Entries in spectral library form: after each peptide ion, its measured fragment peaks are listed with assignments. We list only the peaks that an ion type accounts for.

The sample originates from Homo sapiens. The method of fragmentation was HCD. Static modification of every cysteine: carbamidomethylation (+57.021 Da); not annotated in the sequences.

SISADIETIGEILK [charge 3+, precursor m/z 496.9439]
147.113 10 y1
159.076 13 internal SA
173.128 100 a2
187.071 8 internal AD
187.144 14 y3^2
201.123 40 b2
215.139 7 internal TI
229.118 4 internal DI
242.186 2 y2-18
243.133 5 internal IE
260.197 19 y2
270.144 3 b3-18
272.160 5 internal ISA
274.103 52 internal SAD
288.155 4 b3
300.155 26 internal ADI
336.718 3 y6^2
341.181 6 b4-18
359.193 10 b4
373.281 11 y3
387.188 10 internal ISAD
401.202 6 internal ETIG
413.241 8 internal IGEI
456.208 15 b5-18
474.219 18 b5
499.298 3 y9-18^2
502.321 6 y4
556.812 3 y10-18^2
559.346 90 y5
569.293 6 b6-18
587.305 5 b6
672.429 31 y6
698.337 3 b7-18
716.346 3 b7
773.476 52 y7
799.383 4 b8-18
884.508 25 y8-18
902.518 20 y8
997.591 5 y9-18
1015.605 4 y9
1112.624 6 y10-18
1130.629 5 y10
Confidence in the match: 0.99